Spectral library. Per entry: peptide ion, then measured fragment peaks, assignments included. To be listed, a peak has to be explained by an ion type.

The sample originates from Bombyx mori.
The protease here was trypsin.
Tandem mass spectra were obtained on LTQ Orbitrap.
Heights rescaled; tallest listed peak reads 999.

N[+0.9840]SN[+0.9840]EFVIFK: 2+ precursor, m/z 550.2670
175.071 99 a2+
203.065 63 b2+
294.179 678 y2+
300.081 162 b3-H2O+
318.090 67 b3+
407.263 758 y3+
447.133 238 b4+
492.754 58 y8++
506.332 507 y4+
576.189 92 b5-H2O+
594.201 173 b5+
653.400 999 y5+
693.270 471 b6+
782.442 517 y6+
788.343 330 b7-H2O+
806.353 354 b7+
897.468 947 y7+
935.413 154 b8-H2O+
953.422 167 b8+
Confidence: confident, 99%